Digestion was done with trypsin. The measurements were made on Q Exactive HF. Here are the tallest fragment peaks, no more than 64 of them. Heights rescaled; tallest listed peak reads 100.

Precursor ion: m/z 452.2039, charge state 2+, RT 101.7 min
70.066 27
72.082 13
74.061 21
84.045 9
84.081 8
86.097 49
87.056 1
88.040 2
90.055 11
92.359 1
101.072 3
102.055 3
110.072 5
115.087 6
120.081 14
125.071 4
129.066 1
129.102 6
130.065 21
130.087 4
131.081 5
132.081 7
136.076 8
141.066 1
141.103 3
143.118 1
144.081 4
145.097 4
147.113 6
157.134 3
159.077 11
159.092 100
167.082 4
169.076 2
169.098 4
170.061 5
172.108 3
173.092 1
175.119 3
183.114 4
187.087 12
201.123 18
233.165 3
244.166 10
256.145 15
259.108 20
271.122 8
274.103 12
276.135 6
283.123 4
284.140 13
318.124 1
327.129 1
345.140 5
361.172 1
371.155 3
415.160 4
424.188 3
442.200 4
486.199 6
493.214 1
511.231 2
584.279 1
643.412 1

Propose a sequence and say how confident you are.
{"TGDAPWWA": 0.99}

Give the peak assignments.
| m/z | ion |
|---|---|
| 90.055 | y1 |
| 276.135 | y2 |
| 159.077 | b2 |
| 274.103 | b3 |
| 345.140 | b4 |
| 442.200 | b5 |
| 141.066 | b2-H2O |
| 327.129 | b4-H2O |
| 424.188 | b5-H2O |
| 74.061 | a1 |
| 131.081 | a2 |
| 70.066 | imm. P |
| 88.040 | imm. D |
| 159.092 | imm. W |

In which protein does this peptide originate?
plastoquinol--plastocyanin reductase (PETC, I1LUB3), residues 220 to 227 (not unique: other genes encoding it, 2).

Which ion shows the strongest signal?
That's imm. W at m/z 159.092, in other words the immonium ion of tryptophan.

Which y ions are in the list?
y1 and y2.

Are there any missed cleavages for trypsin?
Count: 0.